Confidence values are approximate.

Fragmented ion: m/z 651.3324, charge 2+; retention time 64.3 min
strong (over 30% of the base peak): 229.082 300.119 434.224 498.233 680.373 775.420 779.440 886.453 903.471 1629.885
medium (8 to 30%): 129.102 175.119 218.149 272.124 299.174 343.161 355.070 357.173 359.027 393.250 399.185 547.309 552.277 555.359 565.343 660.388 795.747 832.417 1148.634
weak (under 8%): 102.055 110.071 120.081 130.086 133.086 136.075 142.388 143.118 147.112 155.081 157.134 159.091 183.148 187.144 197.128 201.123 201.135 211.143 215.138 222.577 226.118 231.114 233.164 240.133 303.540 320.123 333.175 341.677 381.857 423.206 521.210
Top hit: [Formyl]-EAAVQDIITDAK 0.90
Mods: formylation on the N-terminus
Mass error: -0.6 ppm
Intensity explained: 47%
Cleavages seen: 10 of 11
Protein: Uncharacterized protein (CHLRE_17g734500v5, A8IW47)
Position in protein: 86-97
Species: Chlamydomonas reinhardtii
Observed mass: 1300.650 Da
Annotation:
| m/z | ion |
|---|---|
| 147.11 | y1 |
| 218.15 | y2 |
| 333.18 | y3 |
| 434.22 | y4 |
| 547.31 | y5 |
| 660.39 | y6 |
| 775.42 | y7 |
| 903.47 | y8 |
| 229.08 | b2 |
| 300.12 | b3 |
| 399.19 | b4 |
| 129.10 | y1-H2O |
| 130.09 | y1-NH3 |
| 201.12 | y2-NH3 |
| 886.45 | y8-NH3 |
| 272.12 | a3 |
| 187.14 | int. IT-CO |
| 197.13 | int. IT-H2O |
| 215.14 | int. IT |
| 343.16 | int. VQD |
| 357.17 | int. QDI |
| 102.06 | Imm-E |

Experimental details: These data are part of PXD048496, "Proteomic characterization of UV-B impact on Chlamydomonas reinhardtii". Organism of origin: Chlamydomonas reinhardtii. Sample details: material: cells, membrane-enriched pellet; treatment: control (UV-B blocked); time: 16 h; medium: High Salt Medium. The proteins were cleaved with trypsin. Data were collected on Q Exactive HF.